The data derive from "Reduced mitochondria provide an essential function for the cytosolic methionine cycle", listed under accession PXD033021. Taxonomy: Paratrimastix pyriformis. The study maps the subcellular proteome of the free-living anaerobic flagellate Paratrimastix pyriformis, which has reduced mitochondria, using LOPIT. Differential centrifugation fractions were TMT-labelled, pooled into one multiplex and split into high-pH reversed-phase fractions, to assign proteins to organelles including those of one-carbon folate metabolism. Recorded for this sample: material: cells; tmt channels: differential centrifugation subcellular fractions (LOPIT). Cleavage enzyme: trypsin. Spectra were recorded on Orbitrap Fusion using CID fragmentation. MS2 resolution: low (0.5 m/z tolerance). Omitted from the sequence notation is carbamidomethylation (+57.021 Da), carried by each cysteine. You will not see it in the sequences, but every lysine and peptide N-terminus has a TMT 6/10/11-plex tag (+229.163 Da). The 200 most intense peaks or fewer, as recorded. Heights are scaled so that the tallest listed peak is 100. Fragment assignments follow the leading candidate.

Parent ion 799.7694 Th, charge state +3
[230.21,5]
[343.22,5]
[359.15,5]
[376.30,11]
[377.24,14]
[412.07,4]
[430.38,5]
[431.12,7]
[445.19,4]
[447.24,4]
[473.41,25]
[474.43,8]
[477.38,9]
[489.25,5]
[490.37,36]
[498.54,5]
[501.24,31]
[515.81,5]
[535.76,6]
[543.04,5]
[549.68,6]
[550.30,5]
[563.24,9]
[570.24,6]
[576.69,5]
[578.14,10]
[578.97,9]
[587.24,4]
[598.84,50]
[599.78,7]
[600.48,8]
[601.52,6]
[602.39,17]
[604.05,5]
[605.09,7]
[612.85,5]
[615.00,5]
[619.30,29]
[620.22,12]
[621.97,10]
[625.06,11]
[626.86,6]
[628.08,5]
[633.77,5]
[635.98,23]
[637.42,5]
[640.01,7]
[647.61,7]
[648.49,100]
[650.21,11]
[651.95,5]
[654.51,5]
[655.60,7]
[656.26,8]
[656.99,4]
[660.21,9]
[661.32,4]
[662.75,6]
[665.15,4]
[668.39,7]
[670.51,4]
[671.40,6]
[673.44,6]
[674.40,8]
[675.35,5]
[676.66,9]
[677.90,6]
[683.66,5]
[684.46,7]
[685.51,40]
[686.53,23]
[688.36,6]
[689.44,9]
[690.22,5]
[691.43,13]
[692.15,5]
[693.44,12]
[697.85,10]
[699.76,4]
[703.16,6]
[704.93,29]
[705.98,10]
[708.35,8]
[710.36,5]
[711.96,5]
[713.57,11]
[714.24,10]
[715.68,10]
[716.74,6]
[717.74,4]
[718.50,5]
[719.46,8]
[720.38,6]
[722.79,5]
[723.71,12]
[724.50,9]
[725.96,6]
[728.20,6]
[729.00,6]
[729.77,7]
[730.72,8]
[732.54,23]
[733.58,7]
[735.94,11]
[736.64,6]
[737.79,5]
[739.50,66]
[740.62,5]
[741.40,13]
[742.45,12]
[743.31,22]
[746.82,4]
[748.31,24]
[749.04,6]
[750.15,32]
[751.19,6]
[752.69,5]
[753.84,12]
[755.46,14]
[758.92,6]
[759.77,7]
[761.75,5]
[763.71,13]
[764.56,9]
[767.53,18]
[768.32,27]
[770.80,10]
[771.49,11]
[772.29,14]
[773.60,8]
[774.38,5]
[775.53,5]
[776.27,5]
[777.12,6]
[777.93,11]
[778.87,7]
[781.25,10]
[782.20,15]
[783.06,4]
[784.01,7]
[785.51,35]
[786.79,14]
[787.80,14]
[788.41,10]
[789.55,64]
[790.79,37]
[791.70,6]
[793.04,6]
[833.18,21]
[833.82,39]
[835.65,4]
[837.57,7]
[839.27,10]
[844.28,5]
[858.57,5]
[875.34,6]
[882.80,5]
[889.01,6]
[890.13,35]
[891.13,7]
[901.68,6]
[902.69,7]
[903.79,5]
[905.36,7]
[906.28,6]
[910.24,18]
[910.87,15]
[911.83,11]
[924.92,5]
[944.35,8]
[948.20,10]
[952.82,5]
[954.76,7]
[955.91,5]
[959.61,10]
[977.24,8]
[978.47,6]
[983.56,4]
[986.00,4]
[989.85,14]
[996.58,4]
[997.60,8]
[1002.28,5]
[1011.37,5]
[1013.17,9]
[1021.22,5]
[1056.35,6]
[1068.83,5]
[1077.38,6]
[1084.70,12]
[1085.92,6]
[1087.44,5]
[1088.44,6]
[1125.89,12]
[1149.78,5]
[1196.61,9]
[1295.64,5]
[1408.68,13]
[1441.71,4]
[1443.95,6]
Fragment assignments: y1+ = 376.30 | b2+ = 430.38 | a3+ or y2-NH3+ = 473.41 | y2+ = 490.37 | b3+ = 501.24 | b9++ = 563.24 | b10++ = 598.84 | y3-NH3+ = 602.39 | y3+ = 619.30 | y3+ isotope = 620.22 | b11++ = 648.49 | b12++ = 704.93 | y4+ = 732.54 | y4+ isotope = 733.58 | b13-H2O++ = 739.50 | b13++ = 748.31 | y12-H2O++ = 750.15 | y5-H2O+ = 771.49 | y5+ = 789.55 | b15++ = 833.82 | b16++ = 890.13 | y6+ = 902.69 | y6+ isotope = 903.79 | b8+ = 996.58 | y8-H2O+ = 1084.70 | b10+ = 1196.61 | b11+ = 1295.64 | b12+ = 1408.68
Ranked matches:
#1 EAAPGPEDEAVLSLGLENK, probability 99%
Chemical formula: C99[13C]8H175N23[15N]2O36; Calculated mass: 2396.2841 Da; Explained intensity: 33%; Backbone bonds with an ion: 13 of 18; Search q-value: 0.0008; Measured neutral mass: 2396.286 Da; Order taken from the database: E1-A2, P4-D8